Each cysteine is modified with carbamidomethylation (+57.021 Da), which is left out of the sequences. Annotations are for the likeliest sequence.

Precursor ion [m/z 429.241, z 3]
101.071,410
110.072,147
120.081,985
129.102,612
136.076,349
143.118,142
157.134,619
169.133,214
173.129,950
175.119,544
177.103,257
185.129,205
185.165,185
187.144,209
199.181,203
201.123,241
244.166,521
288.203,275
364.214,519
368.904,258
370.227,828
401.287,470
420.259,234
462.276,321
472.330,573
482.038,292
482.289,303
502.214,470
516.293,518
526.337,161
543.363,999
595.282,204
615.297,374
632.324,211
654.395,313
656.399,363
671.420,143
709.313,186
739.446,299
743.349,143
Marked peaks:
  543.36 y5
  175.12 y1
  502.21 b4
  401.29 y3
  101.07 imm. Q
  615.30 b5
  654.40 y6-NH3
  288.20 y2
  526.34 y5-NH3
  671.42 y6
Proposed peptide: KEDELQAALLR
Match confidence: 0.99
Molecular formula: C55H96N16O19; Calculated mass: 1284.7038 Da; Matched intensity: 27%; Backbone bonds with an ion: 6 of 10; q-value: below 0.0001; Measured neutral mass: 1284.701 Da

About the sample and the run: The material is from Mus musculus. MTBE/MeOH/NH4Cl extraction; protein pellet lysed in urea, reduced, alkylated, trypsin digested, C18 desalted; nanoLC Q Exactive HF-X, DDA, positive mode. The sample: genotype: wild type; health: healthy. The peptides result from digestion with trypsin. The spectra come from Q Exactive HF-X, and fragmentation was by HCD.